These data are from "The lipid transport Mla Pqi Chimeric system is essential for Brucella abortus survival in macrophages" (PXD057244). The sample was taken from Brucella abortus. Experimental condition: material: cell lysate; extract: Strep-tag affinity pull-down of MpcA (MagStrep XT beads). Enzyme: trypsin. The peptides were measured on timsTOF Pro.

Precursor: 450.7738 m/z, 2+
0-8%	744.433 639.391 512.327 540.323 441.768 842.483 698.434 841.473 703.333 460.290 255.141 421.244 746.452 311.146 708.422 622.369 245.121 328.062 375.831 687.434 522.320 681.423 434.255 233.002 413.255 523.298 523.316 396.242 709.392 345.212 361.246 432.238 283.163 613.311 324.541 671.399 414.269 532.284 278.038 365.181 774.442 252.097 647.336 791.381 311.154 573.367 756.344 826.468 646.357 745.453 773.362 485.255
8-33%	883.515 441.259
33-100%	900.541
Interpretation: RGNIVVSR
Confidence: firm, 99%
Elemental formula: C37H69N15O11
Calculated mass: 899.5301 Da
Mass error: +3.3 ppm
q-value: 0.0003
Protein: 30S ribosomal protein S1 (rpsA, Q57FY6)
Position in protein: 169-176
Precursor neutral mass: 899.533 Da
Stretches of unproven order: G2-N3, S7-R8
Fragment matches: 441.259 b4; 744.433 y7; 639.391 b6; 512.327 a5; 540.323 b5; 441.768 p-H2O 2+; 460.290 y4; 311.146 b3-NH3; 708.422 b7-H2O; 622.369 b6-NH3; 245.121 y2-NH3; 522.320 b5-H2O; 523.298 b5-NH3; 709.392 b7-NH3; 573.367 y5